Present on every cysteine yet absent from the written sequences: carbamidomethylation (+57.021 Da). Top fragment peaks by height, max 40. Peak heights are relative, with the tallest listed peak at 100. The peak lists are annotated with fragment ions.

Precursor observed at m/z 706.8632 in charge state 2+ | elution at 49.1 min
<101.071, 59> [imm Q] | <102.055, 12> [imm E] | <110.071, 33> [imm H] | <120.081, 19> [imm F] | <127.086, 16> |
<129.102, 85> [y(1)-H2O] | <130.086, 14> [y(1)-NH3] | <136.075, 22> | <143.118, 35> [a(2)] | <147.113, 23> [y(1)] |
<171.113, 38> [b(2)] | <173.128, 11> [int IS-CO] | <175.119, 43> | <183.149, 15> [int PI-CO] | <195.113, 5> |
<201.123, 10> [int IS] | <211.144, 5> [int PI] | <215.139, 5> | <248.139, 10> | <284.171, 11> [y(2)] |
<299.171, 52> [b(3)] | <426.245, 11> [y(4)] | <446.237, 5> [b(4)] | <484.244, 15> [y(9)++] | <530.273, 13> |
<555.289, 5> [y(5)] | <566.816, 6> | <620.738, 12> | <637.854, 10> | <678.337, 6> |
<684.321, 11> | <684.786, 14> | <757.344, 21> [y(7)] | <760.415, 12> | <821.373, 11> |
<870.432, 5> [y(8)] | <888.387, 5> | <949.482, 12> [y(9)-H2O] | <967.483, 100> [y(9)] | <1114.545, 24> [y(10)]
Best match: GLQFPISDEAAHK (99%)
Monoisotopic mass: 1411.7096 Da; Backbone bonds with an ion: 9 of 12; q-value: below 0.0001; Protein: ADF-H domain-containing protein (DPMN_129831, A0A9D4K0W8); Species: Dreissena polymorpha

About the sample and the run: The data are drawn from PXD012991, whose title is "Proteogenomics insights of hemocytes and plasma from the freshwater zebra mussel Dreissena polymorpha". organism=Dreissena polymorpha. The digesting enzyme was trypsin. Measurements were performed with Q Exactive as the instrument.